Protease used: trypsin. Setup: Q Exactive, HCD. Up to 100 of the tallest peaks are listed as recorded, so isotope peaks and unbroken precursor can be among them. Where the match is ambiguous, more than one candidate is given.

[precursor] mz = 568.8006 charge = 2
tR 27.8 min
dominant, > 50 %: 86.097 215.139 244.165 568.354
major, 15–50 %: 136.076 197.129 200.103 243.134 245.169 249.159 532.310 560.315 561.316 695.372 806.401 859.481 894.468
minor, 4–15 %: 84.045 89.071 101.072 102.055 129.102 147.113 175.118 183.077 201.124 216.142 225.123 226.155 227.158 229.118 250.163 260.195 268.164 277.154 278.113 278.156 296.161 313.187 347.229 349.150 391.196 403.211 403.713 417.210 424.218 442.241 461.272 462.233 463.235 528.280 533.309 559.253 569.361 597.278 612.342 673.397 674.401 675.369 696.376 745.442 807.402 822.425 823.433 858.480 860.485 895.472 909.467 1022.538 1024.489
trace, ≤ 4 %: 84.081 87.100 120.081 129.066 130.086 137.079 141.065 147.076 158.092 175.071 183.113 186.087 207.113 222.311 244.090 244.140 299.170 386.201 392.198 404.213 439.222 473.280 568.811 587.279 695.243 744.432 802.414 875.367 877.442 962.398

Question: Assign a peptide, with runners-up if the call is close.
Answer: ELAQYANSLK
Reliability: 99%

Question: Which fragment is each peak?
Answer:
imm E-H2O: 84.05
imm K-NH3: 84.08
imm L/I: 86.10
imm L/I+i: 87.10
imm Q: 101.07
a1: 102.06
y1-H2O: 129.10
y1-NH3: 130.09
imm Y: 136.08
imm Y+i: 137.08
y1: 147.11
internal AN-CO: 158.09
internal SL-H2O: 183.11
internal AN: 186.09
internal AQ: 200.10
internal SL: 201.12
a2: 215.14
a2+i: 216.14
b2-H2O: 225.12
b2: 243.13
b2+i: 244.14
y2: 260.20
b3-H2O: 296.16
internal LAQ: 313.19
y3: 347.23
internal YAN: 349.15
internal ANSL: 386.20
y7-H2O^2: 403.21
y7-H2O^2+i: 403.71
b4-H2O: 424.22
y8-NH3^2: 439.22
y4: 461.27
y5: 532.31
y5+i: 533.31
b5-H2O: 587.28
y6: 695.37
y6+i: 696.38
y7-NH3: 806.40
y7-NH3+i: 807.40
y7: 823.43
y8-NH3: 877.44
y8: 894.47
y8+i: 895.47
Probable co-eluting peptide: IDSFGTIQEK [z=2] - b2 229.12, y3 404.21, y6 675.37, y8 909.47, y9 1024.49